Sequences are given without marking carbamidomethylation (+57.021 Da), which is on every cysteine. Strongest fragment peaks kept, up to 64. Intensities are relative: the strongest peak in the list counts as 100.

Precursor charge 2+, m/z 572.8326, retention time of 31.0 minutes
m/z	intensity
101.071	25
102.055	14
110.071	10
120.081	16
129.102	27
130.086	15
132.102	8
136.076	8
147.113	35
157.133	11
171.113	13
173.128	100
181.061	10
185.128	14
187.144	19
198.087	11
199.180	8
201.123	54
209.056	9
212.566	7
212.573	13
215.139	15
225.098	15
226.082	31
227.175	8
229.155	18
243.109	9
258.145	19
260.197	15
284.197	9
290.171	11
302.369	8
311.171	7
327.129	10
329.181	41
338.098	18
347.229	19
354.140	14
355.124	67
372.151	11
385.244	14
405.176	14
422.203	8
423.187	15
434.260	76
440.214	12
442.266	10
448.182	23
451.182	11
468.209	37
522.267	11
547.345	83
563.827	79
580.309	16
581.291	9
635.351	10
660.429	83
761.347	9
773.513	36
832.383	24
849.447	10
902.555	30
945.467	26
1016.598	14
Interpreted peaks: a1 101.071, imm(E) 102.055, y1-18 129.102, y1-17 130.086, y1 147.113, internal-LL-28 199.180, b2-18 225.098, b2-17 226.082, internal-LL 227.175, b2 243.109, y2 260.197, y3 347.229, b3-18 354.140, b3-17 355.124, b3 372.151, y4 434.260, b4-17 468.209, y5 547.345, prec-18(2+) 563.827, b5-18 580.309, b5-17 581.291, y6 660.429, y7 773.513, y8 902.555, y9 1016.598
Match: QNELLISSLK
ID confidence: very high, 99%
Runners-up: n/a
Mods: none
Bonds covered: 9 of 9
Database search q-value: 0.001
Species: Legionella pneumophila
Residues the ladder does not order: none
Another precursor seems to contribute: TVIAEALHYE [z=2] - b2 201.123, b4 385.244, y3 448.182, y6 761.347, y7 832.383, y8 945.467

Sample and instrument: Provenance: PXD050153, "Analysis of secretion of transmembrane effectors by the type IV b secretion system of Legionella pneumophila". Source organism: Legionella pneumophila. The digestion used trypsin. The spectra come from Q Exactive, and fragmentation was by HCD.